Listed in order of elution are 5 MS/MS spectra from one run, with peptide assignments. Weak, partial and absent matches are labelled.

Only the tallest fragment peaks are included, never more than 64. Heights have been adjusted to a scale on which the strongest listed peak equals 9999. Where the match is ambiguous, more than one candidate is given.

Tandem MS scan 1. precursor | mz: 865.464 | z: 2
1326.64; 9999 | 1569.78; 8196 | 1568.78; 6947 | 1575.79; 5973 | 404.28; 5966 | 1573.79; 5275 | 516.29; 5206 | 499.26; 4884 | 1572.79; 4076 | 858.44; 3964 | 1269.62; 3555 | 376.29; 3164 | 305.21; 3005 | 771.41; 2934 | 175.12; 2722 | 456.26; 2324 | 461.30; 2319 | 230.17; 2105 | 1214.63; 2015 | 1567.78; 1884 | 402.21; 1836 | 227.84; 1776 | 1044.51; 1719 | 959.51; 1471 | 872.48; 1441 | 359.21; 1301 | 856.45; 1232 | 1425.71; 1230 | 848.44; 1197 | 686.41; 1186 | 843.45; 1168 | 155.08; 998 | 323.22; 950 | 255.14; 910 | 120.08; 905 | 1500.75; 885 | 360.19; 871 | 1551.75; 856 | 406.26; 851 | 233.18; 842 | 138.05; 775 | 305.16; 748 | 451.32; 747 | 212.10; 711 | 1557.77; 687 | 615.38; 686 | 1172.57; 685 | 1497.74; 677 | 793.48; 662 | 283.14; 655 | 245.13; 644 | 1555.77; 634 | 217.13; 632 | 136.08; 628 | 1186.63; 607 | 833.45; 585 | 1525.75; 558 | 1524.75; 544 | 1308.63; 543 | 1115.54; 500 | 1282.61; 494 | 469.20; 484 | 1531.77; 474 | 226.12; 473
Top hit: (tmtpro)-VGPGAGESPGTPPFR
Confidence: firm, 99%
Could also be: none
Annotated peaks:
1326.64; 9999 = y14 | 1569.78; 8196 = n/a | 1568.78; 6947 = n/a | 1575.79; 5973 = n/a | 404.28; 5966 = b1 | 1573.79; 5275 = n/a | 516.29; 5206 = y4 | 499.26; 4884 = y4-NH3 | 1572.79; 4076 = n/a | 858.44; 3964 = y8 | 1269.62; 3555 = y13 | 376.29; 3164 = a1 | 305.21; 3005 = tag ion | 771.41; 2934 = y7 | 175.12; 2722 = y1 | 456.26; 2324 = n/a | 461.30; 2319 = b2 | 230.17; 2105 = n/a | 1214.63; 2015 = b11 | 1567.78; 1884 = n/a | 402.21; 1836 = y3-NH3 | 227.84; 1776 = n/a | 1044.51; 1719 = y10 | 959.51; 1471 = b8 | 872.48; 1441 = b7 | 359.21; 1301 = n/a | 856.45; 1232 = precursor-H2O²⁺ | 1425.71; 1230 = n/a | 848.44; 1197 = n/a | 686.41; 1186 = b5 | 843.45; 1168 = n/a | 155.08; 998 = int GP | 323.22; 950 = n/a | 255.14; 910 = n/a | 120.08; 905 = immonium F | 1500.75; 885 = n/a | 360.19; 871 = n/a | 1551.75; 856 = n/a | 406.26; 851 = n/a | 233.18; 842 = n/a | 138.05; 775 = n/a | 305.16; 748 = y2-NH3 | 451.32; 747 = n/a | 212.10; 711 = int GPG | 1557.77; 687 = n/a | 615.38; 686 = b4 | 1172.57; 685 = y12 | 1497.74; 677 = n/a | 793.48; 662 = n/a | 283.14; 655 = int GPGA | 245.13; 644 = int PF | 1555.77; 634 = n/a | 217.13; 632 = int PF-CO | 136.08; 628 = n/a | 1186.63; 607 = a11 | 833.45; 585 = n/a | 1525.75; 558 = n/a | 1524.75; 544 = n/a | 1308.63; 543 = y14-H2O | 1115.54; 500 = y11 | 1282.61; 494 = n/a | 469.20; 484 = n/a | 1531.77; 474 = n/a | 226.12; 473 = int PGA

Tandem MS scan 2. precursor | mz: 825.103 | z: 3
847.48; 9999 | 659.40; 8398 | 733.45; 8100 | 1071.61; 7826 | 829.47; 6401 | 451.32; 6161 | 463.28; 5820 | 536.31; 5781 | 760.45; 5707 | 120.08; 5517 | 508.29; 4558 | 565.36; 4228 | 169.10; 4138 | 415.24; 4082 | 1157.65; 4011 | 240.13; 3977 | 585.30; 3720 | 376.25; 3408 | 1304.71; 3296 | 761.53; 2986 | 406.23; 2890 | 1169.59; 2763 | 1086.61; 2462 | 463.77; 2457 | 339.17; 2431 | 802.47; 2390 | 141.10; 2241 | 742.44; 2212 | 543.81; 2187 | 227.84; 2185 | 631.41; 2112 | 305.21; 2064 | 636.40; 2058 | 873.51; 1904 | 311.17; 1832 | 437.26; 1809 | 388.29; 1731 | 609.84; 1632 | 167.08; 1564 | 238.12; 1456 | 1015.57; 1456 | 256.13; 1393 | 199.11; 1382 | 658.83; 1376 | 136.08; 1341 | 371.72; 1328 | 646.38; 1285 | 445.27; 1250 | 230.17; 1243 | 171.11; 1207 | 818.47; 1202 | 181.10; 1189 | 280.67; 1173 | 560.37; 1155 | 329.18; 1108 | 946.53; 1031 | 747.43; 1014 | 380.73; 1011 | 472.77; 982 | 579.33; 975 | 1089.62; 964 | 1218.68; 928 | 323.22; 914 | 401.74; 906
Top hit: (tmtpro)-ASPVTSPAAAFPTAS(ph)PANK(tmtpro)
Confidence: firm, 99%
Could also be: none
Annotated peaks:
847.48; 9999 = b6 | 659.40; 8398 = b4 | 733.45; 8100 = y4 | 1071.61; 7826 = y8-H3PO4 | 829.47; 6401 = b6-H2O | 451.32; 6161 = y1 | 463.28; 5820 = b2 | 536.31; 5781 = y8-H3PO4²⁺ | 760.45; 5707 = b5 | 120.08; 5517 = immonium F | 508.29; 4558 = n/a | 565.36; 4228 = y2 | 169.10; 4138 = int PA | 415.24; 4082 = n/a | 1157.65; 4011 = b10 | 240.13; 3977 = int PAA | 585.30; 3720 = y8²⁺ | 376.25; 3408 = b1 | 1304.71; 3296 = b11 | 761.53; 2986 = n/a | 406.23; 2890 = n/a | 1169.59; 2763 = y8 | 1086.61; 2462 = b9 | 463.77; 2457 = n/a | 339.17; 2431 = n/a | 802.47; 2390 = y5-H3PO4 | 141.10; 2241 = int PA-CO | 742.44; 2212 = b5-H2O | 543.81; 2187 = n/a | 227.84; 2185 = n/a | 631.41; 2112 = a4 | 305.21; 2064 = tag ion | 636.40; 2058 = y3 | 873.51; 1904 = y6-H3PO4 | 311.17; 1832 = int PAAA | 437.26; 1809 = y6-H3PO4²⁺ | 388.29; 1731 = n/a | 609.84; 1632 = y9-H3PO4²⁺ | 167.08; 1564 = n/a | 238.12; 1456 = int SPA-H2O | 1015.57; 1456 = b8 | 256.13; 1393 = int SPA | 199.11; 1382 = int PT | 658.83; 1376 = y9²⁺ | 136.08; 1341 = n/a | 371.72; 1328 = n/a | 646.38; 1285 = n/a | 445.27; 1250 = b2-H2O | 230.17; 1243 = n/a | 171.11; 1207 = int PT-CO | 818.47; 1202 = n/a | 181.10; 1189 = int PT-H2O | 280.67; 1173 = n/a | 560.37; 1155 = n/a | 329.18; 1108 = n/a | 946.53; 1031 = n/a | 747.43; 1014 = n/a | 380.73; 1011 = n/a | 472.77; 982 = n/a | 579.33; 975 = n/a | 1089.62; 964 = n/a | 1218.68; 928 = y9-H3PO4 | 323.22; 914 = n/a | 401.74; 906 = y5-H3PO4²⁺

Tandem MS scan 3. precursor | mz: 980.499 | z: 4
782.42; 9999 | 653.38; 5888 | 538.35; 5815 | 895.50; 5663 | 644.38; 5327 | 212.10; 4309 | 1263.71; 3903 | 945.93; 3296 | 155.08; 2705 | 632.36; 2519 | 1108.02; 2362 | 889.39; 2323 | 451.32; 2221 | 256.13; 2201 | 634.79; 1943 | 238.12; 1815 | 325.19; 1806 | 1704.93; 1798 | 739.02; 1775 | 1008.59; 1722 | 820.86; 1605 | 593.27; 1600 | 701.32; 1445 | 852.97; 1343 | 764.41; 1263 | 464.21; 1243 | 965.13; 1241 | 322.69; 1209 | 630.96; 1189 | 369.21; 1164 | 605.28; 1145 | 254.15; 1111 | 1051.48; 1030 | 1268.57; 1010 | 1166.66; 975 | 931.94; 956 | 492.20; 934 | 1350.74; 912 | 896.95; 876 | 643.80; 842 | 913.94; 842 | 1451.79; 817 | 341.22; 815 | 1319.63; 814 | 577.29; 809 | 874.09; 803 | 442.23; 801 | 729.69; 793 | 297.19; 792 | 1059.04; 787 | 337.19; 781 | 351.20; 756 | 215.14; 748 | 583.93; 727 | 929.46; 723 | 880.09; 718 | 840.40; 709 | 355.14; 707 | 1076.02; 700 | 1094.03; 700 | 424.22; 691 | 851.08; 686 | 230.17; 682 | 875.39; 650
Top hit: (tmtpro)-RNS(ph)PM(ox)AQTPPC(cam)HLPNIPGVTSPGTLIEDSK(tmtpro)
Confidence: firm, 98%
Could also be: none
Annotated peaks:
782.42; 9999 = y4 | 653.38; 5888 = y3 | 538.35; 5815 = y2 | 895.50; 5663 = y5 | 644.38; 5327 = b3-H3PO4 | 212.10; 4309 = int PN | 1263.71; 3903 = y9 | 945.93; 3296 = b13²⁺ | 155.08; 2705 = int PG | 632.36; 2519 = y9²⁺ | 1108.02; 2362 = b16²⁺ | 889.39; 2323 = b12²⁺ | 451.32; 2221 = y1 | 256.13; 2201 = int PGT | 634.79; 1943 = b8-H2O²⁺ | 238.12; 1815 = int PGT-H2O | 325.19; 1806 = int LPN | 1704.93; 1798 = y14 | 739.02; 1775 = b16³⁺ | 1008.59; 1722 = y6 | 820.86; 1605 = b11²⁺ | 593.27; 1600 = b7²⁺ | 701.32; 1445 = b15³⁺ | 852.97; 1343 = y14²⁺ | 764.41; 1263 = y4-H2O | 464.21; 1243 = n/a | 965.13; 1241 = n/a | 322.69; 1209 = b3-H3PO4²⁺ | 630.96; 1189 = b13³⁺ | 369.21; 1164 = int PGTL | 605.28; 1145 = int PPC(cam)HL | 254.15; 1111 = int PGV | 1051.48; 1030 = b15²⁺ | 1268.57; 1010 = b8-H2O | 1166.66; 975 = y8 | 931.94; 956 = n/a | 492.20; 934 = int PPC(cam)H | 1350.74; 912 = y10 | 896.95; 876 = b13-H3PO4²⁺ | 643.80; 842 = b8²⁺ | 913.94; 842 = n/a | 1451.79; 817 = y11 | 341.22; 815 = n/a | 1319.63; 814 = b21-H2O²⁺ | 577.29; 809 = n/a | 874.09; 803 = n/a | 442.23; 801 = int PGVTS | 729.69; 793 = n/a | 297.19; 792 = n/a | 1059.04; 787 = b16-H3PO4²⁺ | 337.19; 781 = n/a | 351.20; 756 = n/a | 215.14; 748 = int TL | 583.93; 727 = n/a | 929.46; 723 = n/a | 880.09; 718 = n/a | 840.40; 709 = b12-H3PO4²⁺ | 355.14; 707 = int PPC(cam) | 1076.02; 700 = n/a | 1094.03; 700 = n/a | 424.22; 691 = int QTPP | 851.08; 686 = n/a | 230.17; 682 = n/a | 875.39; 650 = n/a

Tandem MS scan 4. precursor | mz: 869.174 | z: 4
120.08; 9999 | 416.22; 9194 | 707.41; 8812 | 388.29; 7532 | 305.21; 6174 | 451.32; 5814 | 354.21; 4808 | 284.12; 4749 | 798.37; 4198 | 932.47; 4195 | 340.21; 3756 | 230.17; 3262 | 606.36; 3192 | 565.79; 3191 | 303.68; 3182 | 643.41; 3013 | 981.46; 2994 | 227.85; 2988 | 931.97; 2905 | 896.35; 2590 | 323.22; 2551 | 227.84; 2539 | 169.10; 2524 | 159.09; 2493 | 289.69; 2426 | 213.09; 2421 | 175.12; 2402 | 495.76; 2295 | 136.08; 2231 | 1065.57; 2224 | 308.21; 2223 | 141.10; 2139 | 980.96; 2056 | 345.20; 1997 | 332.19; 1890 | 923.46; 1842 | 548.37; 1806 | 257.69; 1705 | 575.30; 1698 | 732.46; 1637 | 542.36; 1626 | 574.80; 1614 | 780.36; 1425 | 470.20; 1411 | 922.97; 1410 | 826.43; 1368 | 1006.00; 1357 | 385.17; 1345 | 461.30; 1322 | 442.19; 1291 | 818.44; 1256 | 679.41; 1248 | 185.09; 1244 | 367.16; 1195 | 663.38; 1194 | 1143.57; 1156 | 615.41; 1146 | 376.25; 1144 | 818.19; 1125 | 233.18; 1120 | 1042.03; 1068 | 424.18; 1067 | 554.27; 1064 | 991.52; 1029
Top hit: (ac)-MK(tmtpro)TPADTGFAFPDWAYK(tmtpro)PESS(ph)PGSR
Confidence: fair, 65%
Could also be: (ac)-MK(tmtpro)TPADTGFAFPDWAYK(tmtpro)PES(ph)SPGSR (speculative, 20%)
Too few site-determining ions to place the modification firmly.
Annotated peaks for the leading candidate:
120.08; 9999 = immonium F | 416.22; 9194 = y4 | 707.41; 8812 = b3 | 388.29; 7532 = n/a | 305.21; 6174 = tag ion | 451.32; 5814 = n/a | 354.21; 4808 = b3²⁺ | 284.12; 4749 = int PAD | 798.37; 4198 = y8-H3PO4 | 932.47; 4195 = y14-H3PO4²⁺ 13C | 340.21; 3756 = n/a | 230.17; 3262 = n/a | 606.36; 3192 = b2 | 565.79; 3191 = b8-H2O²⁺ | 303.68; 3182 = b2²⁺ | 643.41; 3013 = n/a | 981.46; 2994 = y14²⁺ 13C | 227.85; 2988 = n/a | 931.97; 2905 = y14-H3PO4²⁺ | 896.35; 2590 = y8 | 323.22; 2551 = n/a | 227.84; 2539 = n/a | 169.10; 2524 = int PA | 159.09; 2493 = immonium W | 289.69; 2426 = n/a | 213.09; 2421 = int PD | 175.12; 2402 = y1 | 495.76; 2295 = b6²⁺ | 136.08; 2231 = immonium Y | 1065.57; 2224 = int PDWAYK(tmtpro) | 308.21; 2223 = n/a | 141.10; 2139 = int PA-CO | 980.96; 2056 = y14²⁺ | 345.20; 1997 = b3-H2O²⁺ | 332.19; 1890 = n/a | 923.46; 1842 = n/a | 548.37; 1806 = n/a | 257.69; 1705 = n/a | 575.30; 1698 = b8²⁺ 13C | 732.46; 1637 = n/a | 542.36; 1626 = n/a | 574.80; 1614 = b8²⁺ | 780.36; 1425 = n/a | 470.20; 1411 = int PDWA | 922.97; 1410 = n/a | 826.43; 1368 = n/a | 1006.00; 1357 = n/a | 385.17; 1345 = int TPAD | 461.30; 1322 = n/a | 442.19; 1291 = int PADTG | 818.44; 1256 = n/a | 679.41; 1248 = a3 | 185.09; 1244 = int PD-CO | 367.16; 1195 = n/a | 663.38; 1194 = n/a | 1143.57; 1156 = n/a | 615.41; 1146 = n/a | 376.25; 1144 = n/a | 818.19; 1125 = n/a | 233.18; 1120 = n/a | 1042.03; 1068 = n/a | 424.18; 1067 = n/a | 554.27; 1064 = n/a | 991.52; 1029 = n/a

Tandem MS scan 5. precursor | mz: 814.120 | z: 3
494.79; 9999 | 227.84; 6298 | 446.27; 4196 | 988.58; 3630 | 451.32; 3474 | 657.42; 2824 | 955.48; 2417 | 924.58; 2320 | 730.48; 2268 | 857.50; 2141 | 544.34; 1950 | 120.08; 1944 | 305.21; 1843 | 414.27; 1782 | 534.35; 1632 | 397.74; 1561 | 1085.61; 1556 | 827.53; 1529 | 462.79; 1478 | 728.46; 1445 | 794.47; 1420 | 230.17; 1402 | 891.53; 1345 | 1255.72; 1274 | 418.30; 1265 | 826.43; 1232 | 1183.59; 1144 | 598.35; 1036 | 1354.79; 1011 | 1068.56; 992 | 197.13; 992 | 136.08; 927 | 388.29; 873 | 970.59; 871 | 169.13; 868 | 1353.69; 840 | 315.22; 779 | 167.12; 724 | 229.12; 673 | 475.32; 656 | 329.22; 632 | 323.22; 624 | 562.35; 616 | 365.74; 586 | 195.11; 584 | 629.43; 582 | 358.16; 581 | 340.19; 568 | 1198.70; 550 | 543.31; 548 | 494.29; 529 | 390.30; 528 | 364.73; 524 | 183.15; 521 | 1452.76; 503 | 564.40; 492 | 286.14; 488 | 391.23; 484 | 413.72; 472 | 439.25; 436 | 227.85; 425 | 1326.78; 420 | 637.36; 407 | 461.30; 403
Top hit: (tmtpro)-LGS(ph)IAEIDLGVPPPVM(ox)K(tmtpro)
Confidence: firm, 99%
Could also be: none
Annotated peaks:
494.79; 9999 = y6²⁺ | 227.84; 6298 = n/a | 446.27; 4196 = y5²⁺ | 988.58; 3630 = y6 | 451.32; 3474 = y1 | 657.42; 2824 = b4-H3PO4 | 955.48; 2417 = b6 | 924.58; 2320 = y6-CH4SO | 730.48; 2268 = y4-CH4SO | 857.50; 2141 = b6-H3PO4 | 544.34; 1950 = b3-H3PO4 | 120.08; 1944 = n/a | 305.21; 1843 = tag ion | 414.27; 1782 = y5-CH4SO²⁺ | 534.35; 1632 = y2-CH4SO | 397.74; 1561 = y4²⁺ | 1085.61; 1556 = b8-H3PO4 | 827.53; 1529 = y5-CH4SO | 462.79; 1478 = y6-CH4SO²⁺ | 728.46; 1445 = b5-H3PO4 | 794.47; 1420 = y4 | 230.17; 1402 = n/a | 891.53; 1345 = y5 | 1255.72; 1274 = b10-H3PO4 | 418.30; 1265 = b1 | 826.43; 1232 = b5 | 1183.59; 1144 = b8 | 598.35; 1036 = y2 | 1354.79; 1011 = b11-H3PO4 | 1068.56; 992 = b7 | 197.13; 992 = int VP | 136.08; 927 = n/a | 388.29; 873 = n/a | 970.59; 871 = b7-H3PO4 | 169.13; 868 = int VP-CO | 1353.69; 840 = b10 | 315.22; 779 = n/a | 167.12; 724 = int PP-CO | 229.12; 673 = int ID | 475.32; 656 = b2 | 329.22; 632 = n/a | 323.22; 624 = n/a | 562.35; 616 = n/a | 365.74; 586 = y4-CH4SO²⁺ | 195.11; 584 = int PP | 629.43; 582 = n/a | 358.16; 581 = int EID | 340.19; 568 = n/a | 1198.70; 550 = b9-H3PO4 | 543.31; 548 = n/a | 494.29; 529 = n/a | 390.30; 528 = a1 | 364.73; 524 = n/a | 183.15; 521 = n/a | 1452.76; 503 = b11 | 564.40; 492 = n/a | 286.14; 488 = int DLG | 391.23; 484 = int VPPP | 413.72; 472 = n/a | 439.25; 436 = n/a | 227.85; 425 = n/a | 1326.78; 420 = n/a | 637.36; 407 = n/a | 461.30; 403 = n/a

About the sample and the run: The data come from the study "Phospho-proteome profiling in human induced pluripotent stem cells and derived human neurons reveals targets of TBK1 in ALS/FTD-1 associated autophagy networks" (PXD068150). The sample derives from Homo sapiens. The study identifies TBK1 phosphorylation targets linked to ALS/FTD by comparing isogenic induced pluripotent stem cell lines with different TBK1 genotypes, both as proliferating stem cells and as induced excitatory neurons. Samples were multiplexed with TMTpro 18-plex labels and analysed by phosphoproteomics normalised to protein abundance. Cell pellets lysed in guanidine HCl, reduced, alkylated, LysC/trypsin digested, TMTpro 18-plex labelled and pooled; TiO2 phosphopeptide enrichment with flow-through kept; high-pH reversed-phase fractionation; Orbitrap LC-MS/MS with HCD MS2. Sample conditions: method: TMTpro 18-plex, Orbitrap HCD MS2. Proteolysis: trypsin. The experiment used HCD for fragmentation.